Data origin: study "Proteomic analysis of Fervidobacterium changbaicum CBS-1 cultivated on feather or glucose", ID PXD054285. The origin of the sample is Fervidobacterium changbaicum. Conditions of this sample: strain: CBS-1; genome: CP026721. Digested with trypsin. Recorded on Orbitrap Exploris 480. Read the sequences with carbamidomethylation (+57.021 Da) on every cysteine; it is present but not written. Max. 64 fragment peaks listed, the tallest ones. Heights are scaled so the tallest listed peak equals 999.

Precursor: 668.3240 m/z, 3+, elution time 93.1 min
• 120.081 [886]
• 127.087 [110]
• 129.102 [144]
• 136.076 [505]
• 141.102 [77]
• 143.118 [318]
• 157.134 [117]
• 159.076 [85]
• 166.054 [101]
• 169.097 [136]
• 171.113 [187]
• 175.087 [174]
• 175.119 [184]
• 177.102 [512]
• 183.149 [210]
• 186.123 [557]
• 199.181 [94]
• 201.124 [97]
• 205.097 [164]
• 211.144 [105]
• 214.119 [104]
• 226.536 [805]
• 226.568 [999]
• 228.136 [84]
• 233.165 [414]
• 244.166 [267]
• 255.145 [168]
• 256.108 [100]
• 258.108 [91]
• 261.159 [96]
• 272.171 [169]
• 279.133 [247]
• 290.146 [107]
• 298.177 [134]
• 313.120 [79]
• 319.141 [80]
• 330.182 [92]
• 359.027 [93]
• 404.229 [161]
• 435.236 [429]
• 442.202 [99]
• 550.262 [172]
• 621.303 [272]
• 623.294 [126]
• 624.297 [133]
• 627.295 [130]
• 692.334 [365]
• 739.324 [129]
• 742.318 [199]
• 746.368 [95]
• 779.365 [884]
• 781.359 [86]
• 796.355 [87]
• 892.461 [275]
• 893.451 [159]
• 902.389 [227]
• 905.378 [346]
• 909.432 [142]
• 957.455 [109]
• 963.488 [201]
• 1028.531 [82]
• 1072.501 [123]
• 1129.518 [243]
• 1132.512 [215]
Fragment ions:
mz,ion
175.119,y1 +R
272.171,y2 +P
435.236,y3 +Y
550.262,y4 +D
621.303,y5 +A
692.334,y6 +A
779.365,y7 +S
892.461,y8 +I
963.488,y9 +A
261.159,b2 +FI
746.368,b7
909.432,b8 +Y
255.145,y2-NH3
233.165,a2
258.108,int(AGE)
120.081,immonium F
136.076,immonium Y
Ranked matches:
- FIAGEIDYMAISAADYPR (confident, 99%)
Molecular formula: C91H135N21O28S
Precursor mass error: -0.2 ppm
Cleavages seen: 12 of 17